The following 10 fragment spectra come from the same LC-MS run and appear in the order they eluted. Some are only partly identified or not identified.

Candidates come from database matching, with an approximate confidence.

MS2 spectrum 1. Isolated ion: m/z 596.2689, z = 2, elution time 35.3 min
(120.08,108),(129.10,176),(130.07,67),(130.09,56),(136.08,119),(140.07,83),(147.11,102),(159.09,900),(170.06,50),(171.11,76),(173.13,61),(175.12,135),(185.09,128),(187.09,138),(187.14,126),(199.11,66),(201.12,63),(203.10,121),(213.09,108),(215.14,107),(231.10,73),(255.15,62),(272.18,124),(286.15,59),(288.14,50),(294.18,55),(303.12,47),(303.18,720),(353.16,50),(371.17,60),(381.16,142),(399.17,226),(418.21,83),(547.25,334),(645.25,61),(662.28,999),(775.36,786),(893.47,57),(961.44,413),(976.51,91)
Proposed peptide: ETWLN(deam)EN(deam)QR
Confidence: 0.99
Ions assigned: 159.09 -> imm(W), 175.12 -> y1, 203.10 -> a2, 213.09 -> b2-H2O, 231.10 -> b2, 286.15 -> y2-NH3, 288.14 -> internal-TW, 303.18 -> y2, 399.17 -> b3-H2O, 418.21 -> y3, 547.25 -> y4, 645.25 -> y5-NH3, 662.28 -> y5, 775.36 -> y6, 961.44 -> y7

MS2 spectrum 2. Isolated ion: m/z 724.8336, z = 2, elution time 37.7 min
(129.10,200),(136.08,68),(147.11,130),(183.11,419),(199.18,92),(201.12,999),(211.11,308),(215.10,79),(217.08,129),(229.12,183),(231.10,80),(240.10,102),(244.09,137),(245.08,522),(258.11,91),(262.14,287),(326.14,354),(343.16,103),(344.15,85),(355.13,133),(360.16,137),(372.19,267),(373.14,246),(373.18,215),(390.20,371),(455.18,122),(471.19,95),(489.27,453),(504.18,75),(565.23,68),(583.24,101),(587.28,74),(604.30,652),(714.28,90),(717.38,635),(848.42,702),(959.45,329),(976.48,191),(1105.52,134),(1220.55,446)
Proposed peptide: EVDEQMLN(deam)VQN(deam)K
Confidence: 0.99
Ions assigned: 129.10 -> y1-H2O, 147.11 -> y1, 201.12 -> a2, 211.11 -> b2-H2O, 215.10 -> internal-VD, 217.08 -> internal-DE-CO, 229.12 -> b2, 240.10 -> internal-EQ-H2O, 244.09 -> internal-QN(deam), 245.08 -> internal-DE, 258.11 -> internal-EQ, 262.14 -> y2, 326.14 -> b3-H2O, 343.16 -> internal-N(deam)VQ, 344.15 -> b3, 355.13 -> internal-DEQ-H2O, 360.16 -> internal-MLN(deam), 372.19 -> y3-H2O, 373.14 -> internal-DEQ, 373.18 -> y3-NH3, 390.20 -> y3, 455.18 -> b4-H2O, 489.27 -> y4, 504.18 -> internal-DEQM, 583.24 -> b5-H2O, 604.30 -> y5, 714.28 -> b6-H2O, 717.38 -> y6, 848.42 -> y7, 959.45 -> y8-NH3, 976.48 -> y8, 1105.52 -> y9, 1220.55 -> y10

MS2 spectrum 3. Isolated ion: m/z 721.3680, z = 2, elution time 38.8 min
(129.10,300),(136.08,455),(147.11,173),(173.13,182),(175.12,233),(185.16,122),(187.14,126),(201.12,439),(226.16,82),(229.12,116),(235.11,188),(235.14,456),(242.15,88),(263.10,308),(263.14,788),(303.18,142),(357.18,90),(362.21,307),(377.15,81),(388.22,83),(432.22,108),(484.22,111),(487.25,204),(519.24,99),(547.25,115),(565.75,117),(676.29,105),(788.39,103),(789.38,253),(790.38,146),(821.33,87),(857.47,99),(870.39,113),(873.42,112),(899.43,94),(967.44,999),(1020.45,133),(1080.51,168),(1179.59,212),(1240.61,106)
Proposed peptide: YVVIPSTYEQN(deam)K
Confidence: 0.90
Alternatives: YVVIPSTYEQ(deam)NK 0.05
The site of the modification is ambiguous.
Ions assigned, taking the likeliest candidate: 129.10 -> y1-H2O, 136.08 -> imm(Y), 147.11 -> y1, 235.14 -> a2, 263.14 -> b2, 362.21 -> b3, 484.22 -> y8²⁺, 519.24 -> y4, 870.39 -> y7, 967.44 -> y8, 1080.51 -> y9, 1179.59 -> y10

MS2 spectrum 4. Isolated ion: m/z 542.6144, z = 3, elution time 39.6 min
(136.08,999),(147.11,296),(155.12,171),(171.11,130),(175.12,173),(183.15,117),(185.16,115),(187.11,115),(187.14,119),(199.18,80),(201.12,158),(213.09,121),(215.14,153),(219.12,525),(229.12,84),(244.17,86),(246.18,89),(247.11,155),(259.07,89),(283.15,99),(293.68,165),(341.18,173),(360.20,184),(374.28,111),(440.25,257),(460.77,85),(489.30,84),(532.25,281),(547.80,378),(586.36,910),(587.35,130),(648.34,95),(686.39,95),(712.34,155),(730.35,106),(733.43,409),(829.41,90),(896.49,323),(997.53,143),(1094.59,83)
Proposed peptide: no reliable match

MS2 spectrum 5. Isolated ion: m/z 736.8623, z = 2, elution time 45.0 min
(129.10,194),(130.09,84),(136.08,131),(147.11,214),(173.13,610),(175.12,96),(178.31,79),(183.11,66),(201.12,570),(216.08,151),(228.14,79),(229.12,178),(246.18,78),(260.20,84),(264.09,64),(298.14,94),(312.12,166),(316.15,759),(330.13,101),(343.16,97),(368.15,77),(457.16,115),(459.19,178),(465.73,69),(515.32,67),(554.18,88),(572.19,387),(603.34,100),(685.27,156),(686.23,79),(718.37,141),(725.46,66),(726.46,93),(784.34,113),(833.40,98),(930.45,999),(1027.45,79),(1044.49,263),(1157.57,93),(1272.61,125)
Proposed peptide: SLN(deam)LNPDDEDIVK
Confidence: 0.99
Ions assigned: 129.10 -> y1-H2O, 130.09 -> y1-NH3, 147.11 -> y1, 173.13 -> a2, 183.11 -> b2-H2O, 201.12 -> b2, 228.14 -> internal-LN, 229.12 -> internal-LN(deam), 246.18 -> y2, 298.14 -> b3-H2O, 316.15 -> b3, 343.16 -> internal-N(deam)LN, 457.16 -> internal-PDDE, 465.73 -> y8²⁺, 572.19 -> internal-PDDED, 603.34 -> y5, 685.27 -> internal-PDDEDI, 718.37 -> y6, 833.40 -> y7, 930.45 -> y8, 1027.45 -> y9-NH3, 1044.49 -> y9, 1157.57 -> y10, 1272.61 -> y11

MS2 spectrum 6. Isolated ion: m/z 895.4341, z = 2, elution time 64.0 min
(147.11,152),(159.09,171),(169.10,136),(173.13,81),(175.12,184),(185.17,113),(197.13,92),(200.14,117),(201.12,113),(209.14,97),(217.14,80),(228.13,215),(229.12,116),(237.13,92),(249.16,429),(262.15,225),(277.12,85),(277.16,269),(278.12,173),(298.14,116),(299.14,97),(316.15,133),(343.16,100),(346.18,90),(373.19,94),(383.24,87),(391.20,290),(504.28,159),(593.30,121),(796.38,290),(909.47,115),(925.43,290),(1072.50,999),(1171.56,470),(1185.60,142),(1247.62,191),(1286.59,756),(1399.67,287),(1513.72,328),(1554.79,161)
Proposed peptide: unidentified

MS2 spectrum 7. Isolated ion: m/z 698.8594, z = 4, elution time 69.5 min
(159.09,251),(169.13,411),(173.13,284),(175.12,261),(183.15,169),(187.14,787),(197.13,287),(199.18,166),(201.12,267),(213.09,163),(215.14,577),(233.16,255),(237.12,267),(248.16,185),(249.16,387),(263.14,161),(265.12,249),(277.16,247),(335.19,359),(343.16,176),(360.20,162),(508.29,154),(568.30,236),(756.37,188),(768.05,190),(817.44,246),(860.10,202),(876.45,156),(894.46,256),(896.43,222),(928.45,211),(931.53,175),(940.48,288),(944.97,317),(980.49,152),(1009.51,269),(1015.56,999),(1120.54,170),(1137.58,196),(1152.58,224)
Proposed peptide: VTYINELAHQLGDEGHPDIELISTK
Confidence: 0.90
Ions assigned: 159.09 -> y3-H2O²⁺, 173.13 -> a2, 201.12 -> b2, 248.16 -> y2, 335.19 -> y3, 508.29 -> y9²⁺, 568.30 -> y10-NH3²⁺, 876.45 -> y16²⁺, 944.97 -> y17²⁺, 980.49 -> y18²⁺, 1015.56 -> y9, 1152.58 -> b10-NH3

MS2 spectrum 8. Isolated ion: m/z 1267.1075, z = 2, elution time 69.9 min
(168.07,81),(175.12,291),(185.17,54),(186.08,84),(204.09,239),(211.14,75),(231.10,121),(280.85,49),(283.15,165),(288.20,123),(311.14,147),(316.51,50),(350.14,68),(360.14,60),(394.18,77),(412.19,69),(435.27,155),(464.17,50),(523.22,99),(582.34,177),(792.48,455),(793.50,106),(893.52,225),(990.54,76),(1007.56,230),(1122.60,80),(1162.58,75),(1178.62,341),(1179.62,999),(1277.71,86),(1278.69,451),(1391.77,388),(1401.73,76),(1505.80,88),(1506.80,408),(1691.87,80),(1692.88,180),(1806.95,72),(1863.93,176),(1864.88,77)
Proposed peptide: FYTEEGNWDLVGN(deam)NTPIFFIR
Confidence: 0.95
Ions assigned: 175.12 -> y1, 211.14 -> internal-PI, 231.10 -> internal-TE, 283.15 -> a2, 288.20 -> y2, 311.14 -> b2, 360.14 -> internal-TEE, 394.18 -> b3-H2O, 412.19 -> b3, 435.27 -> y3, 523.22 -> b4-H2O, 582.34 -> y4, 792.48 -> y6, 893.52 -> y7, 990.54 -> y8-NH3, 1007.56 -> y8, 1122.60 -> y9, 1162.58 -> y10-NH3, 1179.62 -> y10, 1278.69 -> y11, 1391.77 -> y12, 1506.80 -> y13, 1692.88 -> y14, 1863.93 -> y16

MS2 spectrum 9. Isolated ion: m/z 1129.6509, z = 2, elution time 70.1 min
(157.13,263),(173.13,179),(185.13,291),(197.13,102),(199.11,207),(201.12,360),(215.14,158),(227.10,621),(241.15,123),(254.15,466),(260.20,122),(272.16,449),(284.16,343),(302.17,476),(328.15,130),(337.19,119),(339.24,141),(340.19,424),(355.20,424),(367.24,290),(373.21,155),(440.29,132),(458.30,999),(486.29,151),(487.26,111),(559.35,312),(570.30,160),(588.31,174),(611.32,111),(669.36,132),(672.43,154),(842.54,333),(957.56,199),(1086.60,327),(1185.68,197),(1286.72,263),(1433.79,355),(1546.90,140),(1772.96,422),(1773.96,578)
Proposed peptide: AISLTPEIFTVEN(deam)GLLTPTLK
Confidence: 0.90
Ions assigned: 157.13 -> a2, 173.13 -> internal-IS-CO, 185.13 -> b2, 197.13 -> internal-LT-H2O, 199.11 -> internal-TP, 201.12 -> internal-IS, 215.14 -> internal-LT, 227.10 -> internal-PE, 254.15 -> b3-H2O, 260.20 -> y2, 272.16 -> b3, 284.16 -> internal-SLT-H2O, 302.17 -> internal-SLT, 328.15 -> internal-TPE, 340.19 -> internal-PEI, 367.24 -> b4-H2O, 440.29 -> y4-H2O, 458.30 -> y4, 486.29 -> b5, 487.26 -> internal-PEIF, 559.35 -> y5, 588.31 -> internal-PEIFT, 672.43 -> y6, 842.54 -> y8, 957.56 -> y9, 1086.60 -> y10, 1185.68 -> y11, 1286.72 -> y12, 1433.79 -> y13, 1772.96 -> y16, 1773.96 -> y16 M+1

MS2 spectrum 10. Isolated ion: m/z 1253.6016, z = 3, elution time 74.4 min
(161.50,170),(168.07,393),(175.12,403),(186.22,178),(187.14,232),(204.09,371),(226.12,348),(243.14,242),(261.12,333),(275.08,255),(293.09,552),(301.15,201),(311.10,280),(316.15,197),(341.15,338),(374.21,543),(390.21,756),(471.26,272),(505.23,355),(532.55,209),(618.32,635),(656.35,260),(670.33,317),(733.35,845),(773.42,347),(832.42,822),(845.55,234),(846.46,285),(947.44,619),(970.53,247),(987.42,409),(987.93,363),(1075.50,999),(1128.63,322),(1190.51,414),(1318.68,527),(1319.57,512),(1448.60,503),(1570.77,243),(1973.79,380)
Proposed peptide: TLPYLVSN(deam)VIELLDVDPQDNAEEDGAN(deam)VDLDSQR
Confidence: 0.55
Alternatives: TLPYLVSNVIELLDVDPQDNAEEDGAN(deam)VDLDSQR at M+1 0.20; something unlisted 0.25
Deamidation and a 13C precursor both add about 1 Da.
Ions assigned, taking the likeliest candidate: 175.12 -> y1, 187.14 -> a2, 226.12 -> internal-PQ, 243.14 -> internal-IE, 261.12 -> internal-PY, 301.15 -> y5-NH3²⁺, 341.15 -> internal-DPQ, 374.21 -> internal-LPY, 390.21 -> y3, 505.23 -> y4, 618.32 -> y5, 733.35 -> y6, 832.42 -> y7, 947.44 -> y8, 970.53 -> b9-H2O, 987.42 -> y18²⁺, 1075.50 -> y10, 1190.51 -> y11, 1319.57 -> y12, 1448.60 -> y13, 1973.79 -> y18

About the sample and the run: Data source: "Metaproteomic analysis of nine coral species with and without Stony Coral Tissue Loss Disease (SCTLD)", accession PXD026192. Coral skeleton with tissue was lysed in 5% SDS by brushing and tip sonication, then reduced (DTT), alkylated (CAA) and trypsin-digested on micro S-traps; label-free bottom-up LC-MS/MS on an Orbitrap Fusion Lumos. Sample details: organism: Pseudodiploria clivosa; material: coral nubbin (tissue with skeleton). Proteolytic enzyme: trypsin. The data come from Orbitrap Fusion Lumos.